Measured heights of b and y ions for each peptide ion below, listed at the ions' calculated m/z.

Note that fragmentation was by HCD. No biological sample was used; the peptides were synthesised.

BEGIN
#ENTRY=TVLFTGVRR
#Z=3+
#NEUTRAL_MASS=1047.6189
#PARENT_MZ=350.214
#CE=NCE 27
Product m/z  Relative %  Ion
424.759  100  y7++
368.217  18  y6++
474.293  12  y8++
201.123  7  b2+
588.358  6  y5+
175.119  5  y1+
294.682  3  y5++
487.310  2  y4+
735.426  2  y6+
END

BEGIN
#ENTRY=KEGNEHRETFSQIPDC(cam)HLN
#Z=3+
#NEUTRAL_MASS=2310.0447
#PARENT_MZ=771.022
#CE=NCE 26
Product m/z  Relative %  Ion
778.876  100  b13++
755.314  73  y6+
722.334  60  b12++
964.931  47  b16++
884.916  37  b15++
543.234  27  y4+
1033.461  19  b17++
1091.982  16  y18++
658.305  15  b11++
1027.461  13  y17++
246.145  11  y2+
614.789  11  b10++
877.407  11  y14++
378.161  8  y6++
383.204  8  y3+
868.398  8  y7+
1083.489  8  y9+
133.061  7  y1+
541.255  4  b9++
558.252  4  b5+
426.210  3  b7++
490.731  3  b8++
695.311  3  b6+
980.454  3  b8+
END

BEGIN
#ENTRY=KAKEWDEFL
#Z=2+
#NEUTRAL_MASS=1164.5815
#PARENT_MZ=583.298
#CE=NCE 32
Product m/z  Relative %  Ion
887.426  100  b7+
279.170  67  y2+
132.102  50  y1+
758.383  38  b6+
1034.494  34  b8+
444.217  17  b7++
517.751  16  b8++
379.695  14  b6++
200.139  12  b2+
643.356  11  b5+
328.234  10  b3+
1037.494  9  y8+
966.457  8  y7+
457.277  7  b4+
END

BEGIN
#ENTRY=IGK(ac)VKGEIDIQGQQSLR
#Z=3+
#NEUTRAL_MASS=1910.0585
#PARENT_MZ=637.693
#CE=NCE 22
Product m/z  Relative %  Ion
688.374  100  y6+
612.353  59  b11++
816.432  54  y7+
491.782  50  b9++
982.557  46  b9+
548.324  37  b10++
408.720  23  y7++
1095.641  22  b10+
465.262  17  y8++
631.352  16  y5+
503.294  14  y4+
640.864  11  b12++
375.235  10  y3+
899.495  10  y16++
704.893  9  b13++
867.530  9  b8+
768.923  8  b14++
812.439  8  b15++
341.218  6  b3+
440.287  6  b4+
754.446  6  b7+
929.516  6  y8+
175.119  5  y1+
344.690  5  y6++
785.931  5  y14++
288.203  4  y2+
870.984  4  y15++
1223.699  4  b11+
316.180  3  y5++
434.269  3  b8++
522.775  3  y9++
736.397  3  y13++
868.981  3  b16++
1044.543  3  y9+
579.317  2  y10++
1280.721  2  b12+
END

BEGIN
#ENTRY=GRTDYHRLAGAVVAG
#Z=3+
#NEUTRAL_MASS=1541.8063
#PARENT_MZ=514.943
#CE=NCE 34
Product m/z  Relative %  Ion
649.342  100  b12++
599.807  64  b11++
698.876  29  b13++
147.076  22  y2+
430.204  9  b4+
564.289  6  b10++
246.145  2  y3+
443.718  2  b7++
END

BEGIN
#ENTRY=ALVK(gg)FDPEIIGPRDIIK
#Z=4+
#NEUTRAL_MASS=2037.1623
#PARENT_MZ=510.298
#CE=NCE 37
Product m/z  Relative %  Ion
798.483  100  y7+
625.877  99  y11++
911.567  74  y8+
185.128  66  b2+
147.113  60  y1+
512.829  34  y9++
1024.651  34  y9+
417.587  25  y11+++
577.351  23  y10++
741.462  23  y6+
260.197  18  y2+
456.287  17  y8++
756.925  17  y13++
1250.747  17  y11+
373.281  14  y3+
1153.694  13  y10+
399.745  12  y7++
683.390  11  y12++
284.197  7  b3+
526.335  7  b4+
788.430  5  b6+
877.994  4  y14++
371.235  3  y6++
488.308  3  y4+
618.688  3  y15+++
263.671  2  b4++
END

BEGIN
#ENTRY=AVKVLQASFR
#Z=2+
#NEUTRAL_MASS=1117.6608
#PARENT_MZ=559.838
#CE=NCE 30
Product m/z  Relative %  Ion
721.399  100  y6+
474.785  88  y8++
820.468  78  y7+
608.315  37  y5+
398.276  36  b4+
948.562  24  y8+
480.257  23  y4+
175.119  20  y1+
171.113  9  b2+
511.360  9  b5+
524.319  9  y9++
299.208  8  b3+
409.219  7  y3+
639.419  2  b6+
END

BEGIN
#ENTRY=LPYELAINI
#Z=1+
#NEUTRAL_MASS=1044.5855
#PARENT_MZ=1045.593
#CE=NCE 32
Product m/z  Relative %  Ion
503.250  100  b4+
687.371  54  b6+
616.334  24  b5+
211.144  15  b2+
374.207  12  b3+
800.455  8  b7+
246.145  6  y2+
914.498  4  b8+
359.229  1  y3+
932.509  1  y8+
END

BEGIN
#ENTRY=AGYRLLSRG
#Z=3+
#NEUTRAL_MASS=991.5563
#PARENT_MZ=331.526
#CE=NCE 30
Product m/z  Relative %  Ion
461.267  100  y8++
432.756  35  y7++
545.341  15  y5+
432.257  13  y4+
319.172  10  y3+
351.224  4  y6++
129.066  3  b2+
448.230  2  b4+
END

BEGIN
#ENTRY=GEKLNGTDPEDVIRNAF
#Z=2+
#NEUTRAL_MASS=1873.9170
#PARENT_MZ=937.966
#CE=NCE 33
Product m/z  Relative %  Ion
1060.542  100  y9+
428.250  26  b4+
719.420  22  y6+
1447.681  20  y13+
1333.638  17  y12+
815.389  12  b8+
1175.569  9  y10+
1560.765  8  y14+
507.267  7  y4+
542.293  7  b5+
834.447  7  y7+
315.166  6  b3+
620.352  6  y5+
844.934  6  y15++
1276.617  5  y11+
700.362  4  b7+
855.426  3  b16++
166.086  2  y1+
187.071  2  b2+
1156.512  2  b11+
599.315  1  b6+
963.489  1  y8+
END